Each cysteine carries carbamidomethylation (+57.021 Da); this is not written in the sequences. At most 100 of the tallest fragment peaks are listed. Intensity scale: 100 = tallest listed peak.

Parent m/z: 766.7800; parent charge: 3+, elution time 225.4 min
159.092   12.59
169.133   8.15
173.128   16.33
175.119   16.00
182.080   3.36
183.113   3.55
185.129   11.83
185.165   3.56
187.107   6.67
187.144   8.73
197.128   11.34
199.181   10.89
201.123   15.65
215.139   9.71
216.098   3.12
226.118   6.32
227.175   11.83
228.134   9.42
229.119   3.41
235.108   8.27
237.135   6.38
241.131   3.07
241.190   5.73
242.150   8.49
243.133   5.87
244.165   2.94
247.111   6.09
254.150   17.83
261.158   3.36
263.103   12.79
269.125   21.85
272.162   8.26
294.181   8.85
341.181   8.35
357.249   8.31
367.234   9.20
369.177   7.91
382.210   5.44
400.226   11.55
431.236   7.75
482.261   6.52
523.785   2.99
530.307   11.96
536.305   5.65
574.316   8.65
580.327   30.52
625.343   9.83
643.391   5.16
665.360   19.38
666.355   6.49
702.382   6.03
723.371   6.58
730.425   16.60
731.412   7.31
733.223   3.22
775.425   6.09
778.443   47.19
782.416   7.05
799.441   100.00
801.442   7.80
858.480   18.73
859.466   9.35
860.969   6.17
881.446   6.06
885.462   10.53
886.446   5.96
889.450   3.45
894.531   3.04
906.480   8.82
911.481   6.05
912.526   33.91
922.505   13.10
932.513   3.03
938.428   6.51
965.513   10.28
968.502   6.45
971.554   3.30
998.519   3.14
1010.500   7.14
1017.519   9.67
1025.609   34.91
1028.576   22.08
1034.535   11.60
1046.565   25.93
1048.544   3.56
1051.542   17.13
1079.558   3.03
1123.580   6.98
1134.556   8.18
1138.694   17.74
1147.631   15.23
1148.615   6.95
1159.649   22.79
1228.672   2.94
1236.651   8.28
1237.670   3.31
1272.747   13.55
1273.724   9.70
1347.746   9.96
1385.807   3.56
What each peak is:
y1 +R: 175.119
y7: 702.382
y8 +P: 799.441
y8++: 400.226
y9 +I: 912.526
y10 +I: 1025.609
y11 +L: 1138.694
b2 +HV: 237.135
b6: 665.360
b7 +L: 778.443
b9 +PG: 932.513
b10 +N: 1046.565
b10++: 523.785
b11 +I: 1159.649
b11++: 580.327
b13 +LI: 1385.807
y8-NH3: 782.416
internal-LGG: 228.134
internal-TLG-H2O: 254.150
internal-PGN: 269.125
internal-TLG: 272.162
internal-LPGN: 382.210
Possible peptides:
* HVSILDLPGNILIIPQATLGGR isolated at M+1 (prob. 0.90)
PTMs: none; Calculated monoisotopic mass: 2296.3267 Da; Bond coverage: 11 of 21; Protein: D-aminoacyl-tRNA deacylase 2 (DTD2, Q96FN9); Species: Homo sapiens; Precursor neutral mass: 2297.318 Da (M+1 peak)

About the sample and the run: Taxonomy: Homo sapiens. Conditions of this sample: strain: OVISE; material: cultured cells; genotype: ARID1A mutant with tet-inducible wild-type ARID1A; treatment: doxycycline (ARID1A induction); dose: 1 µg/ml; time: 96 h; medium: RPMI 1640 with 10% fetal calf serum. The enzyme used for digestion was trypsin. Peptides were fragmented with HCD.